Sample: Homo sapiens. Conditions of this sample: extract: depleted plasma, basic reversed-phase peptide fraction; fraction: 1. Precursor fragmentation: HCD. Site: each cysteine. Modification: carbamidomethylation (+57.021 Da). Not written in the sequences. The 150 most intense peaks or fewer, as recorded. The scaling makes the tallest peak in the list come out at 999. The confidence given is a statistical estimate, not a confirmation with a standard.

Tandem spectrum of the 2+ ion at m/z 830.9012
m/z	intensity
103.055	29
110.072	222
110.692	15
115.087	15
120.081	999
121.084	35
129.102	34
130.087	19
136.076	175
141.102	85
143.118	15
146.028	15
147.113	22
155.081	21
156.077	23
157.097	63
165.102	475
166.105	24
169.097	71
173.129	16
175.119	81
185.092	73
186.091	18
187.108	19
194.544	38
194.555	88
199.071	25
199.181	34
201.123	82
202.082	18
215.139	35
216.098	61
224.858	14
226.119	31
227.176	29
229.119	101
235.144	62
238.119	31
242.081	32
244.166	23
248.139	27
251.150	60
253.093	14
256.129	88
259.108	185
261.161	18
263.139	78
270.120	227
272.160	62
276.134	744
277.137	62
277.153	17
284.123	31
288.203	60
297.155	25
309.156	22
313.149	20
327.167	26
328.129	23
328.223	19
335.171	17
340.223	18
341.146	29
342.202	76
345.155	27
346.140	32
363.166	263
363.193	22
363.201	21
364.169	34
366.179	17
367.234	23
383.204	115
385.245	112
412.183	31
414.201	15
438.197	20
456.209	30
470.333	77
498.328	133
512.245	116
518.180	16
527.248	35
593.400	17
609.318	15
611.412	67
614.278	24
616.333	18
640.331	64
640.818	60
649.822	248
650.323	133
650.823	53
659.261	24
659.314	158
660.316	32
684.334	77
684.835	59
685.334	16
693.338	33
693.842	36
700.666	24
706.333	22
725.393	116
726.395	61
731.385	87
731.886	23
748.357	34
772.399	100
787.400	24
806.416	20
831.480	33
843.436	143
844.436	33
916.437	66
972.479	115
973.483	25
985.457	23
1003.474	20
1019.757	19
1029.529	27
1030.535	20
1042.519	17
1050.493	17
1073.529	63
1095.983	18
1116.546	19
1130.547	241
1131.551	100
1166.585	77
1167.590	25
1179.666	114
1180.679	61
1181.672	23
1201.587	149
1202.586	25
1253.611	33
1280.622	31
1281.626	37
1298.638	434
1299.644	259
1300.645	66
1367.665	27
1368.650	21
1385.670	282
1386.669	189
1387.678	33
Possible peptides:
1. FQSPAGTEALFELHN (0.99)
PTMs: none
Chemical formula: C75H109N19O24
Monoisotopic mass: 1659.7893 Da
Precursor error: -0.9 ppm
Explained intensity: 66%
Protein match: Alpha-1B-glycoprotein (A1BG, P04217)
Species: Homo sapiens
Measured neutral mass: 1659.788 Da
Order not shown by the fragments: F1-Q2, H14-N15
Fragment assignments:
mz,ion
110.072,imm. H
120.081,imm. F
121.084,imm. F+i
141.102,internal-PA-CO
157.097,internal-SP-CO
169.097,internal-PA
185.092,internal-SP
216.098,internal-QS
226.119,internal-PAG
238.119,internal-SPA-H2O
248.139,a2
251.150,internal-LH
253.093,y2-NH3
256.129,internal-SPA
259.108,b2-NH3
261.161,internal-LF
270.120,y2
276.134,b2
277.137,b2+i
313.149,internal-QSP
327.167,internal-PAGT
335.171,a3
345.155,b3-H2O
346.140,b3-NH3
363.166,b3
364.169,b3+i
366.179,y3-NH3
383.204,y3
456.209,internal-PAGTE
512.245,y4
527.248,internal-PAGTEA
640.818,y12-H2O²⁺
649.822,y12²⁺
650.323,y12²⁺+i
650.823,y12²⁺+2i
659.314,y5
660.316,y5+i
684.334,y13-H2O²⁺
684.835,y13-H2O²⁺+i
685.334,y13-H2O²⁺+2i
693.338,y13²⁺
693.842,y13²⁺+i
748.357,y14-H2O²⁺
772.399,y6
843.436,y7
844.436,y7+i
972.479,y8
973.483,y8+i
985.457,b10-NH3
1073.529,y9
1130.547,y10
1131.551,y10+i
1201.587,y11
1202.586,y11+i
1280.622,y12-H2O
1281.626,y12-H2O+i
1298.638,y12
1299.644,y12+i
1300.645,y12+2i
1367.665,y13-H2O
1368.650,y13-NH3
1385.670,y13
1386.669,y13+i
1387.678,y13+2i